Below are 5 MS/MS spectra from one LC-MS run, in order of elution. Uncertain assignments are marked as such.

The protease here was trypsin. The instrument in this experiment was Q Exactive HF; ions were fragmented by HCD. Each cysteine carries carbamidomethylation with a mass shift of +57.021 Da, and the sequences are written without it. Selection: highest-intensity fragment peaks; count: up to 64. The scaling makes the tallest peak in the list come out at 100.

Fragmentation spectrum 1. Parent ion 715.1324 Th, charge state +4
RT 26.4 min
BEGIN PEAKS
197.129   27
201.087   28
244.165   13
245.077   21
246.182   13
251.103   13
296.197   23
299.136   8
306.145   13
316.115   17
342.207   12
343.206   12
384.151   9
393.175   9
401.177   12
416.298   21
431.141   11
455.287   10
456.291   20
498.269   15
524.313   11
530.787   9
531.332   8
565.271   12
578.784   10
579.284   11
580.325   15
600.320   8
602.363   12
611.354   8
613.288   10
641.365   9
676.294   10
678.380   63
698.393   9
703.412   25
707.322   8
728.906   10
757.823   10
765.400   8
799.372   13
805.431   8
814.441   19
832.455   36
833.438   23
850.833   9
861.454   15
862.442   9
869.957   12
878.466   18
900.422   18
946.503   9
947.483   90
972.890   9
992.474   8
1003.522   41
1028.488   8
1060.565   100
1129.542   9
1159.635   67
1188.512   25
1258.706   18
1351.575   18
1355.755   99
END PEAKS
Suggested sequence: unknown

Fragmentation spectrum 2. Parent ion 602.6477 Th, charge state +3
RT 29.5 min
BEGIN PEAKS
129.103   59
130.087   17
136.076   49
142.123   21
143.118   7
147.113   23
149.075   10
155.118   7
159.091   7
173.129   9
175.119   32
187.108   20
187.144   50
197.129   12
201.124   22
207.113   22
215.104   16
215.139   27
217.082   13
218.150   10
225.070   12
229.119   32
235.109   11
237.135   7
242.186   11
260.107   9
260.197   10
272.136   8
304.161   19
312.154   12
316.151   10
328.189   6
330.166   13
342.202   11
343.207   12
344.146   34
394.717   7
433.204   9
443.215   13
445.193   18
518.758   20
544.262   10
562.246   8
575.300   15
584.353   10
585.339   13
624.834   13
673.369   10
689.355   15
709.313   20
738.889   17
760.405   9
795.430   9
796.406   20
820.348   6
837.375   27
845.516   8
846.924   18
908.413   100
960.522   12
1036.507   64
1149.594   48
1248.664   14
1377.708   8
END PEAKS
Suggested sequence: not identified

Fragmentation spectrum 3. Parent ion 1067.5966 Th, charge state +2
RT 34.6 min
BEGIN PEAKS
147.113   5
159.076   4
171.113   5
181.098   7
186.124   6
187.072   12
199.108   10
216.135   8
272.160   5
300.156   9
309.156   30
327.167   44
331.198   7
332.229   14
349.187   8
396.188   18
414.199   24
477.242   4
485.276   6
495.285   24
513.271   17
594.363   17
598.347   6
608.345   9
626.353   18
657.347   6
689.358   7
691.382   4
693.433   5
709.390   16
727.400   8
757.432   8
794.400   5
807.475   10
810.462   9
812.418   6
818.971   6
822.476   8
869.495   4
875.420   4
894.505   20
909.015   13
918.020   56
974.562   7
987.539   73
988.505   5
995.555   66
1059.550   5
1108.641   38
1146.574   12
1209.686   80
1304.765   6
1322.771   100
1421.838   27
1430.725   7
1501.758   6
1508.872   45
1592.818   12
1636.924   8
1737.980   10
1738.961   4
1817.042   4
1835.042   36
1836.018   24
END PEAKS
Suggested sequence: N[+0.9840]AIPTQSVLTITSNVVYGKK (0.95)
Modified residues: deamidation on N1; Mass error: +4.9 ppm; Share of listed intensity explained: 73%; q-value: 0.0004
Peak labels: y12 1322.771, y11 1209.686, y9 995.555, y17++ 918.020, y14 1508.872, int PTQ 327.167, y10 1108.641, y17 1835.042, int PTQ-H2O 309.156, y13 1421.838, int PTQS 414.199, y8 894.505, int PTQSVL 626.353, int PTQSV 513.271, y5 594.363, y3 332.229, y17-H2O++ 909.015, b2 187.072, int PT 199.108, y16 1737.980, y7 807.475, y15-NH3++ 810.462, b3 300.156, int YGK 349.187, y15 1636.924, int PT-H2O 181.098, y18++ 974.562, int GK 186.124, b8 812.418, y15++ 818.971, y12-H2O 1304.765, int PT-CO 171.113, y1 147.113, b8-H2O 794.400, y6 693.433, a3 272.160, a2 159.076, y16++ 869.495

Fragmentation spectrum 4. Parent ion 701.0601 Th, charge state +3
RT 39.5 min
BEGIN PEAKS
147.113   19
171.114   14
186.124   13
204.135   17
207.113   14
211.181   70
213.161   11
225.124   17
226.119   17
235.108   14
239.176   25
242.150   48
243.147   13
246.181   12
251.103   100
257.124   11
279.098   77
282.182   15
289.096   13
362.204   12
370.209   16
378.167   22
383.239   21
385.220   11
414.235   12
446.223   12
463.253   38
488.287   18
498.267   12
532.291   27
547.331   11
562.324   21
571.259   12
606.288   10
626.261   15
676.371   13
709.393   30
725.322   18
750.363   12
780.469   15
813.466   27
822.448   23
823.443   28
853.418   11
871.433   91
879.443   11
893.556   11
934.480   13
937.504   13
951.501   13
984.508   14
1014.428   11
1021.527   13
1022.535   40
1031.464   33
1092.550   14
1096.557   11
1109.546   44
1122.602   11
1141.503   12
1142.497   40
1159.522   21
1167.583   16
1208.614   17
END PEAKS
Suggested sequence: [+26.0157]-VLGDKIQLVGDDLFVTNTK (0.60)
Peak labels: a2 211.181, y10 1109.546, y4 463.253, y6 709.393, b2 239.176, y5 562.324, y1 147.113, y11 1208.614, b7 780.469, y8 937.504, int LGDK 414.235, y4-NH3 446.223, y3 362.204, b8 893.556

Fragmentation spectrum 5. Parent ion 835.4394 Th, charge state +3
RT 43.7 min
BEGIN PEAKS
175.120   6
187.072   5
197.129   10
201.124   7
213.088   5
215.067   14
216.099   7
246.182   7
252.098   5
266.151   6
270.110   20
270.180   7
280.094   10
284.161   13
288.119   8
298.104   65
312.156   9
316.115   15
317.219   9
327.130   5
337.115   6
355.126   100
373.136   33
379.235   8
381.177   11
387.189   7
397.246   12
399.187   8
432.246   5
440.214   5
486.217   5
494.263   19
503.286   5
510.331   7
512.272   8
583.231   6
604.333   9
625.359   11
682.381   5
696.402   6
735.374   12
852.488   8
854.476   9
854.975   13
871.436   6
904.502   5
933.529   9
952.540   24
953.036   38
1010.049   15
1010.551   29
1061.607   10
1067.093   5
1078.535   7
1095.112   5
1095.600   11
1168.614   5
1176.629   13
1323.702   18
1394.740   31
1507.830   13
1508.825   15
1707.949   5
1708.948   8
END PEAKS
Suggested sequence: [+27.9949]-DATGIDPVSLIAFDKVVMTADAVK (0.85)
Modified residues: formylation on the N-terminus; Mass error: +3.3 ppm; Share of listed intensity explained: 75%; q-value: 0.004
Peak labels: b4-H2O 355.126, b3-H2O 298.104, y18++ isotope 953.036, b4 373.136, y13 1394.740, y19++ isotope 1010.551, y18++ 952.540, y12 1323.702, y19++ 1010.049, y14 isotope 1508.825, b3 316.115, b2 215.067, y16++ isotope 854.975, y14 1507.830, int PVS 284.161, y11 1176.629, y7 735.374, int PVSL 397.246, int PV 197.129, y10 1061.607, y3 317.219, y6 604.333, int DPV 312.156, y16++ 854.476, a3 288.119, int DPVS 399.187, y16 isotope 1708.948, y2 246.182, int TGID 387.189, int PVSLI 510.331, int SL 201.124, int PVS-H2O 266.151, y16 1707.949, y5 503.286, y4 432.246, b5 486.217, int DP 213.088, a2 187.072